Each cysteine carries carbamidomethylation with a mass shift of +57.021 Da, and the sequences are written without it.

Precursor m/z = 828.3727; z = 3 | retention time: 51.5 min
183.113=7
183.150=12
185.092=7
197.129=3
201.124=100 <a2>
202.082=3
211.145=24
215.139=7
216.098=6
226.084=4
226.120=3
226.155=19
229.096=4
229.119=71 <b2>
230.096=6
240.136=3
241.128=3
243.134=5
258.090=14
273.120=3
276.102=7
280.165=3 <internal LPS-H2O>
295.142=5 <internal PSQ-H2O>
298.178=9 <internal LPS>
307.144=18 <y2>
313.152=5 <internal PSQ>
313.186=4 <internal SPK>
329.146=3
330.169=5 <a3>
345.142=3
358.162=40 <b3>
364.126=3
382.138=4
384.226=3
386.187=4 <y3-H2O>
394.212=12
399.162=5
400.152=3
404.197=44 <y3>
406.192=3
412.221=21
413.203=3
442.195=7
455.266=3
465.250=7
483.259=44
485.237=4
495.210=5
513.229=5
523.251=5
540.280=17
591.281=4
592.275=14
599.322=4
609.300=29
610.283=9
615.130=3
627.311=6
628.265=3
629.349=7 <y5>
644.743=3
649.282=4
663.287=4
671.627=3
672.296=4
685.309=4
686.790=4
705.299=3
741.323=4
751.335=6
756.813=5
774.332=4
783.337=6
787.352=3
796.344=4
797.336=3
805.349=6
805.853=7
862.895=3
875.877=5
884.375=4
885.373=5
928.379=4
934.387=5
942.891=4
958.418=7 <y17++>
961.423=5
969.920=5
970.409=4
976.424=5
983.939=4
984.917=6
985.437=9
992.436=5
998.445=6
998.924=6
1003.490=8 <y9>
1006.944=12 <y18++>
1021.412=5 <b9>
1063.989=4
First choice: DLELPSQEAPSFQGTESPKPCK + a calcium ion in place of two protons (+37.947 Da) (site open) - 0.40

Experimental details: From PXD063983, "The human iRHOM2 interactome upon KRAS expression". Taxon: Homo sapiens. The sample: material: cells (anti-HA immunoprecipitate); genotype: HA-iRhom2 wild type; treatment: KRAS G12V expression; medium: DMEM high glucose with 10% FBS; extract: anti-HA pull-down, on-bead tryptic digest. The proteins were cleaved with trypsin. Data were collected with HCD fragmentation on Q Exactive.